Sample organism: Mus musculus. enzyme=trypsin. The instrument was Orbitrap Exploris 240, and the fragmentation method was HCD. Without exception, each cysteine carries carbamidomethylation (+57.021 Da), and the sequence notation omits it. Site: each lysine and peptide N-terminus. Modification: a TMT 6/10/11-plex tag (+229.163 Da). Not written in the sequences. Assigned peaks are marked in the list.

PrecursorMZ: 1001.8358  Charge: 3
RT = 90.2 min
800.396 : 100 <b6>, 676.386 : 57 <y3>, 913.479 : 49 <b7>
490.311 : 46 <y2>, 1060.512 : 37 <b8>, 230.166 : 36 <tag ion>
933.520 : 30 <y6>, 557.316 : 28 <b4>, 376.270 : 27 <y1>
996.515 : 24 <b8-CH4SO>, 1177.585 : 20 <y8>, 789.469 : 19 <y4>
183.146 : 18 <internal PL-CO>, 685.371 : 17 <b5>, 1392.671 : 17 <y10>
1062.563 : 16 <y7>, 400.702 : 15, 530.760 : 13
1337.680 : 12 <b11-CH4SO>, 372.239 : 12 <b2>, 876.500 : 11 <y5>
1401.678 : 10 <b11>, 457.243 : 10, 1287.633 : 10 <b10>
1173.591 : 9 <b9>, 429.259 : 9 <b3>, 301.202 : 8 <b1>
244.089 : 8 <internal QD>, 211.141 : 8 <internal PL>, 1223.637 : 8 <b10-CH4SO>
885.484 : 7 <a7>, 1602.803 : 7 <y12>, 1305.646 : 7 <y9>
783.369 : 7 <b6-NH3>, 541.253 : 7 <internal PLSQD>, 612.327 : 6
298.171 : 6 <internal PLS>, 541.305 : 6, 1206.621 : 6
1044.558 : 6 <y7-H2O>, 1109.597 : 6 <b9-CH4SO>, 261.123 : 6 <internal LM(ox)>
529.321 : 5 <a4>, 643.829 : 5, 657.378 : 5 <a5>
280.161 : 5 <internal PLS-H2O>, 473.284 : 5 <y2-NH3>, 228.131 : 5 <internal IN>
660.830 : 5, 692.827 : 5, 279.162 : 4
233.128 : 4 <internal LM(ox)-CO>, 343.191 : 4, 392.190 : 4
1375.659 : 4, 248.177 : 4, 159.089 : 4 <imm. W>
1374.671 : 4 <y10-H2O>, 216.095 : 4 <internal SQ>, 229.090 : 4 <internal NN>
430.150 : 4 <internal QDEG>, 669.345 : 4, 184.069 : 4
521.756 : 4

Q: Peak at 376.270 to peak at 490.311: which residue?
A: Taking the difference yields 114.041, in agreement with asparagine (N), residue mass 114.043.

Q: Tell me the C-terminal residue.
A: The residue is lysine (K).

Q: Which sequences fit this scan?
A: AAGQQDLM(ox)INNPLSQDEGSLWNK
Estimated probability: 0.99
Also possible: -

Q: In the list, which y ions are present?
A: y1, y2, y3, y4, y5, y6, y7, y8, y9, y10 and y12.

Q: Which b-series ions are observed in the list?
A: b1, b2, b3, b4, b5, b6, b7, b8, b9, b10 and b11.

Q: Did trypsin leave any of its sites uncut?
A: There are none.

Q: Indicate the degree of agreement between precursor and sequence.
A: Theory gives m/z 1001.8464; the error is then -10.6 ppm.